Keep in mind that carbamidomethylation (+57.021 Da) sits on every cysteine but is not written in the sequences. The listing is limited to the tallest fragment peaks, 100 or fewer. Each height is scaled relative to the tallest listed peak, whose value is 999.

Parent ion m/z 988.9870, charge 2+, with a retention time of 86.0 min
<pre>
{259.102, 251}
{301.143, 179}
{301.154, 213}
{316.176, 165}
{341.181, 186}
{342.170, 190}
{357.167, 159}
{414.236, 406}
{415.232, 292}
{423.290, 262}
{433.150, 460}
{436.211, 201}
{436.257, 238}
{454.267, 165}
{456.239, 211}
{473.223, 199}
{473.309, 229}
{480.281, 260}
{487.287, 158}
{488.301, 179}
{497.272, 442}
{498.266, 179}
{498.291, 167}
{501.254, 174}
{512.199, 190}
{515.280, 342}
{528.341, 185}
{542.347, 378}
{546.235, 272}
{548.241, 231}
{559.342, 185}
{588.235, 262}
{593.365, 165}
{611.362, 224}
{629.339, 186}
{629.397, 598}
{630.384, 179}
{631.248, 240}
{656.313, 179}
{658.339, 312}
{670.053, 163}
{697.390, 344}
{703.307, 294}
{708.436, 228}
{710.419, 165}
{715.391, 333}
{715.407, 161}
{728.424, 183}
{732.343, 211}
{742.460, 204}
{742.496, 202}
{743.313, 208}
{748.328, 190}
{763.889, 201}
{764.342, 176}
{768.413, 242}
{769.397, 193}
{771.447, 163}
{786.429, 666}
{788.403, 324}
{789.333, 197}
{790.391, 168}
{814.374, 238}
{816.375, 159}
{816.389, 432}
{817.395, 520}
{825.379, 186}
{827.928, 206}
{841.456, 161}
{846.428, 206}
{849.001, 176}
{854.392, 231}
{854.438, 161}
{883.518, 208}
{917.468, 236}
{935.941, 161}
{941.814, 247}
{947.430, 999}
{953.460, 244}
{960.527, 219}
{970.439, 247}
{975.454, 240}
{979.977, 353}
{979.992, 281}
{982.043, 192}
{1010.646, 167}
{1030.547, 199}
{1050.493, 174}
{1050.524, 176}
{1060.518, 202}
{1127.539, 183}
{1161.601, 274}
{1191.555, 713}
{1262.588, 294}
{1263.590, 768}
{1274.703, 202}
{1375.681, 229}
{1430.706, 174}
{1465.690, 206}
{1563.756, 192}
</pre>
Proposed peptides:
- TAQLTSLAMLMLDSYYR	99%
PTMs: none; Formula: C87H141N21O27S2; Theoretical neutral mass: 1975.9747 Da; Explained intensity: 32%; Backbone bonds with an ion: 11 of 16; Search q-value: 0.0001; Taxon: Homo sapiens; Residues whose order the peaks leave open: T1-Q3, D13-S14, Y15-R17
Peak labels:
y7 947.430
y9 1191.555
b8 786.429
b5-H2O 497.272
y6 816.389
b4 414.236
b7-H2O 697.390
b5 515.280
b7 715.391
y5 703.307
y10 1262.588
precursor-H2O^2 979.992
b11 1161.601
b8-H2O 768.413
b9 917.468
y11 1375.681
b3 301.154
y8 1060.518
b12 1274.703
b10 1030.547
b8-NH3 769.397
y13 1563.756
y3 501.254
a5 487.287

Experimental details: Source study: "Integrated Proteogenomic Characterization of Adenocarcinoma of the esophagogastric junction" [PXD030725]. Origin (species): Homo sapiens. Sample conditions: material: esophagogastric junction tissue. Protein cleavage by trypsin. Spectra from autoflex.